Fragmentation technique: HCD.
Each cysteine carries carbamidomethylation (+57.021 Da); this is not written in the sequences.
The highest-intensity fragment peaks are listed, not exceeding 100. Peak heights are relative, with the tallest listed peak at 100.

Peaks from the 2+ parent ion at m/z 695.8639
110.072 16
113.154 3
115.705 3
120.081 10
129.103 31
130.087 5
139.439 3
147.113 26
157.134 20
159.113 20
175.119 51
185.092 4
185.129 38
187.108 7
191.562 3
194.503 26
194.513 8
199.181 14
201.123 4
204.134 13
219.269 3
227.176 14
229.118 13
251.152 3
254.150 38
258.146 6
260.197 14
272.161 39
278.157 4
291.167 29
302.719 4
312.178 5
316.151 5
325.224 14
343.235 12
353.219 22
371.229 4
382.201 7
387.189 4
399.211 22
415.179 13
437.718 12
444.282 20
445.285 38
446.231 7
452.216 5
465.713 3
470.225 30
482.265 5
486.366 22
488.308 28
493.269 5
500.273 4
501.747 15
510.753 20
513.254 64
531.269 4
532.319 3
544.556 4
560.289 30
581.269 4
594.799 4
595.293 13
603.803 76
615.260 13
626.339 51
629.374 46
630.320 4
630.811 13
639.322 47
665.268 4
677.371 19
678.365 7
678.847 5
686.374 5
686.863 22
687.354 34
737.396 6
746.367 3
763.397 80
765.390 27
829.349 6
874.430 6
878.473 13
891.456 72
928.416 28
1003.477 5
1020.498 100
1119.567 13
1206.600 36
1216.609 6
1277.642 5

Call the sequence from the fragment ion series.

In neutral form, the 2+ precursor at m/z 695.8639 has a mass of 1389.713 Da.

y ladder, read from the C-terminal end, beginning with water plus a proton (19.018):
y1 175.119: +156.101 = R
y2 312.178: +137.059 = H
y3 399.211: +87.033 = S
y4 513.254: +114.043 = N
y5 626.339: +113.085 = L/I
y6 763.397: +137.058 = H
y7 891.456: +128.059 = Q
y8 1020.498: +129.042 = E
y9 1119.567: +99.069 = V
y10 1206.600: +87.033 = S
y11 1277.642: +71.042 = A
Mass difference, last y ion to MH+: 113.08 = L/I

b ions read from the N-terminal end; the starting point is a proton (1.007):
b2 185.129: +184.122 = perhaps A + L/I (order unknown)
b3 272.161: +87.032 = S
b4 371.229: +99.068 = V
b5 500.273: +129.044 = E
b7 765.390: +265.117 = perhaps H + Q (order unknown)
b8 878.473: +113.083 = L/I
b ion 1216.609: +338.136 = an open gap
From the last b ion to the whole peptide (MH+ - H2O): 156.10 = R

The matched peptide is LASVEQHINSHR, calculated mass 1389.711 Da. The masses do not tell L from I, so that choice is not read from the ladders.

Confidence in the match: 0.99
Peaks accounted for:
175.119 → y1
312.178 → y2
399.211 → y3
513.254 → y4
626.339 → y5
763.397 → y6
382.201 → y6^2
891.456 → y7
446.231 → y7^2
1020.498 → y8
510.753 → y8^2
1119.567 → y9
560.289 → y9^2
1206.600 → y10
603.803 → y10^2
1277.642 → y11
639.322 → y11^2
185.129 → b2
272.161 → b3
371.229 → b4
500.273 → b5
765.390 → b7
878.473 → b8
1216.609 → b11
746.367 → y6-17
874.430 → y7-17
437.718 → y7-17^2
1003.477 → y8-17
501.747 → y8-18^2
594.799 → y10-18^2
595.293 → y10-17^2
630.320 → y11-18^2
630.811 → y11-17^2
254.150 → b3-18
353.219 → b4-18
482.265 → b5-18
531.269 → b10-18^2
157.134 → a2
343.235 → a4
737.396 → a7
686.863 → p-18^2
687.354 → p-17^2
159.113 → int SV-28
187.108 → int SV
201.123 → int VE-28
229.118 → int VE
251.152 → int HI
258.146 → int ASV
316.151 → int SVE
387.189 → int ASVE
110.072 → immonium H